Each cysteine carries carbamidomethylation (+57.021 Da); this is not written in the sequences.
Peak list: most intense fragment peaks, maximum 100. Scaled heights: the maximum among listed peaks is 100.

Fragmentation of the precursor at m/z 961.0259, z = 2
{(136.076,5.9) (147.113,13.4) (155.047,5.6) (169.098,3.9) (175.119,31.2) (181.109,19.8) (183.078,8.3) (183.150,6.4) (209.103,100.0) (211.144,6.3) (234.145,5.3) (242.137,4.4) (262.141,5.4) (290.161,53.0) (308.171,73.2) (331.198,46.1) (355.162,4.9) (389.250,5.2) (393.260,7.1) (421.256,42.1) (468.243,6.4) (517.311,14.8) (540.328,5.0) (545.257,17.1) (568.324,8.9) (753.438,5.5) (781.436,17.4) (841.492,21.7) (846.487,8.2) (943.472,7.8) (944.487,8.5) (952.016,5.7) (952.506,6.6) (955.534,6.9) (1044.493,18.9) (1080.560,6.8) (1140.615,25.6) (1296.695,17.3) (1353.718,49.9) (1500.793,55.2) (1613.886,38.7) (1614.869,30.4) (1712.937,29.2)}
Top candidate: HAVIFGGVGQNPQVQTLR
Reliability: secure
Modifications: none; Chemical formula: C85H137N27O24; Intensity explained: 75%; Bond coverage: 11 of 17; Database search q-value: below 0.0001; Protein: DEAD-box ATP-dependent RNA helicase RhpA (MXAN_4081, Q1D514); Organism: Myxococcus xanthus; Measured neutral mass: 1920.037 Da
Peak labels:
- 175.12: y1
- 181.11: a2
- 209.10: b2
- 290.16: b3-18
- 308.17: b3
- 389.25: y3
- 393.26: a4
- 421.26: b4
- 517.31: y4
- 540.33: a5
- 568.32: b5
- 753.44: a8
- 781.44: b8
- 841.49: y7
- 952.02: precursor-18^2+
- 952.51: precursor-17^2+
- 955.53: y8
- 1080.56: b11
- 1140.62: y10
- 1296.70: y12
- 1353.72: y13
- 1500.79: y14
- 1613.89: y15
- 1712.94: y16

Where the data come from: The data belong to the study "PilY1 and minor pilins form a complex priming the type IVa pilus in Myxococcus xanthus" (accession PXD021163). The biological material was derived from Myxococcus xanthus DK 1622. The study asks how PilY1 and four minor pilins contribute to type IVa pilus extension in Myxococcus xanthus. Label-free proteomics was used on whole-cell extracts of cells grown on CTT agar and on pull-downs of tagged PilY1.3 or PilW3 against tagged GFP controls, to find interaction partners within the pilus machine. Conditions of this sample: strain: DK1622 derivative. Proteins were proteolysed with trypsin. MS instrument: Q Exactive.